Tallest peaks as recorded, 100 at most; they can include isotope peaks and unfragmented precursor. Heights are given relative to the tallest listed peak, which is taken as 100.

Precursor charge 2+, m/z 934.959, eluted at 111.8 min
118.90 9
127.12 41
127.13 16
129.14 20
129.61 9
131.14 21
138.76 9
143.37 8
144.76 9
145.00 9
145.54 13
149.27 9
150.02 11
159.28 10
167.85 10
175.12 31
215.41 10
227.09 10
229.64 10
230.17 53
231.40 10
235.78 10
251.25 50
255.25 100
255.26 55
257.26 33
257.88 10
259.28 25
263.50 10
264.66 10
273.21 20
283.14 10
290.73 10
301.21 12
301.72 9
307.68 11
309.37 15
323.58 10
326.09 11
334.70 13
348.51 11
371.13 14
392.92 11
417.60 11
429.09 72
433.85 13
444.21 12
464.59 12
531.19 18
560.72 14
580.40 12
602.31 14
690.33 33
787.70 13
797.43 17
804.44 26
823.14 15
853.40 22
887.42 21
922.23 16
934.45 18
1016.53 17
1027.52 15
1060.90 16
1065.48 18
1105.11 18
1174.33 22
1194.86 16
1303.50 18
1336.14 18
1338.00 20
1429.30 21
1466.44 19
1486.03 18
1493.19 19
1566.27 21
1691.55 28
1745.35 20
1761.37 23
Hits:
- (tmt)-AMEEYPDSC(cam)AVLVR, highly likely
Modified residues: a TMT 6/10/11-plex tag on the N-terminus and carbamidomethylation on C9
Theoretical neutral mass: 1867.9011 Da
Share of listed intensity explained: 22%
Cleavages seen: 5 of 13
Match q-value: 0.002
Protein: Methylthioribulose-1-phosphate dehydratase (APIP, A0A3Q2DSX7)
Protein positions: 183-196
Residues whose order the peaks leave open: M2-E4, P6-D7, S8-V13
Annotated peaks:
ion	m/z
reporter	127.12
reporter	127.13
reporter	129.14
reporter	131.14
y_1	175.12
tag ion	230.17
a_1	273.21
b_1	301.21
b_4	690.33
y_7	804.44
b_5	853.40
y_9	1016.53
b_7	1065.48

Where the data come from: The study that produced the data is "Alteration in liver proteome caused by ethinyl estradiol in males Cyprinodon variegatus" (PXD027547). Organism(s): Cyprinodon variegatus. Proteins were digested with trypsin. Acquired on LTQ Orbitrap Elite.